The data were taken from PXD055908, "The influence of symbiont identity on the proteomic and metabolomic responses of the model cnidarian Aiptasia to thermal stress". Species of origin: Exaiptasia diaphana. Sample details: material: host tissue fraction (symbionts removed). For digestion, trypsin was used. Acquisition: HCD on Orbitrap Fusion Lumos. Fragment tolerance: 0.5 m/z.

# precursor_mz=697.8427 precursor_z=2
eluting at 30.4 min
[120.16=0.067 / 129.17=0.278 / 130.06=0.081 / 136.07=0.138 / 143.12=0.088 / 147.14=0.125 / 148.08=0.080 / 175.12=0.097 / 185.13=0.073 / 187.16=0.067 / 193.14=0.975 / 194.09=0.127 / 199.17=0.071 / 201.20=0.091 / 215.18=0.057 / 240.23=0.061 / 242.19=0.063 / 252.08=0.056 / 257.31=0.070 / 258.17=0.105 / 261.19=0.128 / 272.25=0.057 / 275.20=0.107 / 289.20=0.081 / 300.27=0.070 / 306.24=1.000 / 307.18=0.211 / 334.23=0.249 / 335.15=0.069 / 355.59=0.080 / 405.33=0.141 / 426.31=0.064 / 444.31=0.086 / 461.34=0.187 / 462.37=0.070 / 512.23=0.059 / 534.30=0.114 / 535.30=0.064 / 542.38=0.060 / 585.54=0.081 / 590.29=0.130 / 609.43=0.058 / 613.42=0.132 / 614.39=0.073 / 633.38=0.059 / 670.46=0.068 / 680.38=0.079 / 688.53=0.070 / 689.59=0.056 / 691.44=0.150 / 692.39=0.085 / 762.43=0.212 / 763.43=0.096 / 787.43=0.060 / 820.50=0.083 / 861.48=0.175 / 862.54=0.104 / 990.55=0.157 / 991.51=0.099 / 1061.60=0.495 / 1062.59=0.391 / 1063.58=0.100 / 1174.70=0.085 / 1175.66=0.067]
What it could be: {"(cam)-YLAEVATEGEQK": "80%", "something else": "20%"}
Measured neutral mass: 1393.671 Da
Interpreted peaks: y1-H2O 129.17, imm Y 136.07, y1 147.14, a1 193.14, y2-H2O 257.31, y2-NH3 258.17, y2 275.20, a2 306.24, b2 334.23, b3 405.33, y4-NH3 444.31, y4 461.34, y4 iso1 462.37, b4 534.30, y5 590.29, b5 633.38, y6 691.44, y6 iso1 692.39, y7 762.43, y7 iso1 763.43, b7-H2O 787.43, y8 861.48, y8 iso1 862.54, y9 990.55, y10 1061.60, y10 iso1 1062.59, y11 1174.70, y11 iso1 1175.66